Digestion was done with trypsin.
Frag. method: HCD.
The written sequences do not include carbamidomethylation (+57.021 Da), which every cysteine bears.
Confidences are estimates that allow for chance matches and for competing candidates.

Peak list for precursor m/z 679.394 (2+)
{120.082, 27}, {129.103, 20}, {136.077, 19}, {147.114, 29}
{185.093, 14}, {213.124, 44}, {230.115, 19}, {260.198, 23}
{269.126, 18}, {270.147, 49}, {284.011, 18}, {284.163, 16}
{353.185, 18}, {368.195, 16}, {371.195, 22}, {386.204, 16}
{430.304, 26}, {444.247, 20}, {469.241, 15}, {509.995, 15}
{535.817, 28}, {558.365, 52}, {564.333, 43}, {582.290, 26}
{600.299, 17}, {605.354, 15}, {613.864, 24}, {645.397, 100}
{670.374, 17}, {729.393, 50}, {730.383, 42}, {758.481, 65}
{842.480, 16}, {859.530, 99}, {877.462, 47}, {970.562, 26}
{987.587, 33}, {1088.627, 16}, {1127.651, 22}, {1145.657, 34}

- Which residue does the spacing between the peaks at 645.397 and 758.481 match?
  Observed 113.084, residue mass 113.084, matched to leucine or isoleucine (L/I).

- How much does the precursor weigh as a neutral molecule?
  1356.773 Da. Working: subtract the proton mass 1.00728 from the m/z, then multiply by 2.

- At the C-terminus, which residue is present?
  K, that is, lysine.

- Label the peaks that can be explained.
  147.11 -> y1; 260.20 -> y2; 430.30 -> y4; 558.37 -> y6; 645.40 -> y7; 758.48 -> y8; 859.53 -> y9; 987.59 -> y10; 1145.66 -> y12; 213.12 -> b2; 270.15 -> b3; 371.20 -> b4; 600.30 -> b6; 129.10 -> y1-H2O; 970.56 -> y10-NH3; 535.82 -> y11-H2O^2+; 1127.65 -> y12-H2O; 564.33 -> y12-H2O^2+; 613.86 -> y13-H2O^2+; 353.19 -> b4-H2O; 582.29 -> b6-H2O; 230.12 -> internal-TQ; 386.20 -> internal-VGTQ; 444.25 -> internal-TQTL

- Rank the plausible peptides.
  [Acetyl]-AVGTQTLSGAGLLK
Estimated probability: 99%
Runners-up: none found

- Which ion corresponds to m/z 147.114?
  The signal at m/z 147.114 corresponds to y1, namely the last residue (K), charge 1+.

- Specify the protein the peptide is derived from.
  Sorting nexin-1 (SNX1, Q13596), residues 273 to 286.

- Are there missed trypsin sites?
  There are none.

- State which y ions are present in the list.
  y1, y2, y4, y6, y7, y8, y9, y10 and y12.